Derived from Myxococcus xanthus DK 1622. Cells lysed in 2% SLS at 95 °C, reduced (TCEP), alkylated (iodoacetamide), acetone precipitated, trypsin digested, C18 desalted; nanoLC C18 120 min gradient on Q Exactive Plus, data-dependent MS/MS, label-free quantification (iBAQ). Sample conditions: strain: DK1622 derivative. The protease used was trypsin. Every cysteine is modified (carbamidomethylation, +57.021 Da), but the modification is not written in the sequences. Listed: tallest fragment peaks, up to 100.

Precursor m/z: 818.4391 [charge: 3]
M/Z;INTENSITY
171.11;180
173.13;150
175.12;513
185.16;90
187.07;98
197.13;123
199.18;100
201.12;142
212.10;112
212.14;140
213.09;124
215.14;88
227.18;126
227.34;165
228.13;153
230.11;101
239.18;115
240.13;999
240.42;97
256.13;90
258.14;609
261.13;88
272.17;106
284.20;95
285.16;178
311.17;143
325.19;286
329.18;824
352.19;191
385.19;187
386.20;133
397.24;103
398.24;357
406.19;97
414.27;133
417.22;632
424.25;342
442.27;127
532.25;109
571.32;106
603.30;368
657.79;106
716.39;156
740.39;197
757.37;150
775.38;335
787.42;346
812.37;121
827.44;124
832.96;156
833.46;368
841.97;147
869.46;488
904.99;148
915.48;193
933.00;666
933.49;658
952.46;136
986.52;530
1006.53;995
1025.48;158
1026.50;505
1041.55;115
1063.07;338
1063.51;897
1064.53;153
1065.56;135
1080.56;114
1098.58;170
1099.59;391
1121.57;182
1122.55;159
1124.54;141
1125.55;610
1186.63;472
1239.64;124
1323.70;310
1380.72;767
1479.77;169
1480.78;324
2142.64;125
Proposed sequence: GTVALFGATGVVGHSIAQALWGQGR (99%)
Modifications: none; Theoretical neutral mass: 2452.2975 Da; Precursor mass error: -0.8 ppm; Bond coverage: 16 of 24; Protein: NAD-dependent epimerase/dehydratase family protein (MXAN_4470, Q1D3Y2); Precursor neutral mass: 2452.295 Da; Order not shown by the fragments: G1-V3, G7-V11, G22-G24
Assigned peaks: 171.11 (internal VA), 173.13 (internal TV-CO), 175.12 (y1), 201.12 (internal TV), 212.10 (internal GAT-H2O), 230.11 (internal GAT), 240.13 (b3-H2O), 258.14 (b3), 284.20 (internal VAL), 311.17 (b4-H2O), 329.18 (b4), 414.27 (a5), 417.22 (y4), 424.25 (b5-H2O), 442.27 (b5), 571.32 (b6-H2O), 603.30 (y5), 716.39 (y6), 740.39 (y14++), 787.42 (y7), 869.46 (b19++), 915.48 (y8), 933.00 (y19++), 986.52 (y9), 1006.53 (y20++), 1063.07 (y21++), 1098.58 (y22++), 1099.59 (y10), 1186.63 (y11), 1323.70 (y12), 1380.72 (y13), 1479.77 (y14)